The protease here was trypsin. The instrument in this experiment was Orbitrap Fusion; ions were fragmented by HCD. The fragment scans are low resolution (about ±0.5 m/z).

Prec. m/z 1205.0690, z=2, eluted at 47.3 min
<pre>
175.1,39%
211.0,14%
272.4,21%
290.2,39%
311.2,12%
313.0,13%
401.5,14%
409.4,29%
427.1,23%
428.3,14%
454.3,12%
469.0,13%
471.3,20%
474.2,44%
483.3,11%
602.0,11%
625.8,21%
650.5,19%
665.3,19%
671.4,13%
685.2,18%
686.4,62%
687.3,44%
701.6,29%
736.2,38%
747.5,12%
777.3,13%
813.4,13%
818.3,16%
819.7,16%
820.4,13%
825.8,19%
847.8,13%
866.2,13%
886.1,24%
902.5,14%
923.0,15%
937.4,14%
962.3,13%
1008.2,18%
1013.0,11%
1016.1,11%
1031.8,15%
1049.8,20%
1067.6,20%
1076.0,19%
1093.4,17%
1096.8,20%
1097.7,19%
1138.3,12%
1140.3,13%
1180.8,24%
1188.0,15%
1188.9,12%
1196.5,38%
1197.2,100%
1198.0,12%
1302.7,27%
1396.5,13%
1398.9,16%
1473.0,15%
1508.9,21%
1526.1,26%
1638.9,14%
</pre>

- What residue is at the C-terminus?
  Arginine (R).

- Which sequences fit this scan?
  EAQGTLTALQSENENHPDIADR
Conf.: high, 99%
Alternatives: -

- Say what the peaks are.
  y1 at 175.1 | y2 at 290.2 | b3-H2O at 311.2 | y4 at 474.2 | y6 at 686.4 | b7 at 701.6 | y14++ at 819.7 | y8 at 937.4 | y17++ at 962.3 | y10 at 1180.8 | prec-H2O++ at 1196.5 | y12 at 1396.5

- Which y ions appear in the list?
  y1, y2, y4, y6, y8, y10, y12, y14 and y17.